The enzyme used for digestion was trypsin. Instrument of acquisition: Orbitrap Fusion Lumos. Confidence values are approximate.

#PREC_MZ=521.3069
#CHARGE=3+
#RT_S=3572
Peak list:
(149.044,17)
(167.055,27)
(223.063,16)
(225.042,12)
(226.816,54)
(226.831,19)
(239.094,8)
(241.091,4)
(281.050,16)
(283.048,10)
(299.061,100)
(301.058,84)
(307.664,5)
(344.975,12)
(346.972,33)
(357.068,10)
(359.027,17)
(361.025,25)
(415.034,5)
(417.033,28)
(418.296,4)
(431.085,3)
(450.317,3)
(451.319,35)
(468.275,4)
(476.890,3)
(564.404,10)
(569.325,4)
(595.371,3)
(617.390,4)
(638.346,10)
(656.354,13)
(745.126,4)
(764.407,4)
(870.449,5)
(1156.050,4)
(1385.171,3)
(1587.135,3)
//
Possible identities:
#1 (tmtpro)-YTSVDQLK(tmtpro) (highly likely)
PTMs: a TMTpro tag on the N-terminus and a TMTpro tag on K8
Intensity explained: 13%
Stretches of unproven order: V4-D5
Assigned peaks: {"y1": 451.32, "b1": 468.28, "y2": 564.40, "b2": 569.33, "b3-H2O": 638.35, "b3": 656.35, "b5": 870.45}